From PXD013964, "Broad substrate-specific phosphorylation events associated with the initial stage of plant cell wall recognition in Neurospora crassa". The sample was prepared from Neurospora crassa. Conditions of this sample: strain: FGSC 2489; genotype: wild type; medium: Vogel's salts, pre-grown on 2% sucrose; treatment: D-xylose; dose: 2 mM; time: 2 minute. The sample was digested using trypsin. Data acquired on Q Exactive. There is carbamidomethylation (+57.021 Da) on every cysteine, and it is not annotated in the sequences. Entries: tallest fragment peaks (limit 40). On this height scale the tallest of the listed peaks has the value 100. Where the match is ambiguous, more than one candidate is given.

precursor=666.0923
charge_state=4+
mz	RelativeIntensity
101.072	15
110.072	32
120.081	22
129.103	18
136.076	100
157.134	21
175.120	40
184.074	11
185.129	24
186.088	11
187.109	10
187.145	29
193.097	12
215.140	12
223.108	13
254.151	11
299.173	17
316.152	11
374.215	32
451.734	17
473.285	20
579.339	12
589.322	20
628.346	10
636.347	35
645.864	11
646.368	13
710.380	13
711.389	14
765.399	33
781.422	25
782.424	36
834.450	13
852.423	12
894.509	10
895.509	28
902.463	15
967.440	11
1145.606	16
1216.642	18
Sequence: IKGHQSVEIGQLLGYADSEYVAQR
Chance of being right: 90%
Close rivals: none close
Error: -5.9 ppm | Backbone bonds with an ion: 9 of 23 | Stretches of unproven order: I1-Q11, L13-A16, A22-Q23
Peak assignments: imm. Q (101.072), imm. H (110.072), imm. Y (136.076), y1+ (175.120), int GQ (186.088), int SV (187.109), int IGQ (299.173), int SVE (316.152), y3+ (374.215), y4+ (473.285), b11++ (589.322), y5+ (636.347), b12++ (645.864), b12++ isotope (646.368), y6+ (765.399), y7+ (852.423), y8+ (967.440)